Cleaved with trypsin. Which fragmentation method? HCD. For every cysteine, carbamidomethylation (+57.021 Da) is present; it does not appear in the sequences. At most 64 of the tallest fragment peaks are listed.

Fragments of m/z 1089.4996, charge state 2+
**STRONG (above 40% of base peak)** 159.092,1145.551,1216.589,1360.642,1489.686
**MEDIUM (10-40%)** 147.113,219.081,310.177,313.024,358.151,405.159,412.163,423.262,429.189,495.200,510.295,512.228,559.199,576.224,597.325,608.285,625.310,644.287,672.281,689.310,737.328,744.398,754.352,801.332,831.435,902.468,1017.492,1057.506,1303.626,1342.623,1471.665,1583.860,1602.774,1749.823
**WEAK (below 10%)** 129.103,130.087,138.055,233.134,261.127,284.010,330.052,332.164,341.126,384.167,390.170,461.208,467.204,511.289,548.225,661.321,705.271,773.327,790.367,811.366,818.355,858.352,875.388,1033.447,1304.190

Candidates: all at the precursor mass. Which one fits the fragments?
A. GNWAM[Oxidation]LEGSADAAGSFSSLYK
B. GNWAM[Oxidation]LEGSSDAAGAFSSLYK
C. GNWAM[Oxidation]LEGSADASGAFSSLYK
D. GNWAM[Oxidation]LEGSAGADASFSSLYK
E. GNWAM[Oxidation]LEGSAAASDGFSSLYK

Option D: GNWAM[Oxidation]LEGSAGADASFSSLYK. Ion matches (b and y): 21 for A, 18 for B, 20 for C, 23 for D and 20 for E.

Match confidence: very strong
Peak annotations: 129.10 (y1-H2O) | 130.09 (y1-NH3) | 147.11 (y1) | 159.09 (imm(W)) | 219.08 (internal AM[Oxidation]) | 233.13 (internal M[Oxidation]L-CO) | 261.13 (internal M[Oxidation]L) | 310.18 (y2) | 332.16 (internal AM[Oxidation]L) | 341.13 (b3-NH3) | 358.15 (b3) | 390.17 (internal M[Oxidation]LE) | 405.16 (internal WAM[Oxidation]) | 412.16 (b4-NH3) | 423.26 (y3) | 429.19 (b4) | 461.21 (internal AM[Oxidation]LE) | 510.30 (y4) | 512.23 (b5-CH4SO) | 559.20 (b5-NH3) | 576.22 (b5) | 597.33 (y5) | 625.31 (b6-CH4SO) | 672.28 (b6-NH3) | 689.31 (b6) | 744.40 (y6) | 754.35 (b7-CH4SO) | 801.33 (b7-NH3) | 818.36 (b7) | 831.44 (y7) | 858.35 (b8-NH3) | 875.39 (b8) | 902.47 (y8) | 1017.49 (y9) | 1033.45 (b10) | 1145.55 (y11) | 1216.59 (y12) | 1303.63 (y13) | 1342.62 (y14-H2O) | 1360.64 (y14) | 1471.67 (y15-H2O) | 1489.69 (y15) | 1602.77 (y16) | 1749.82 (y17)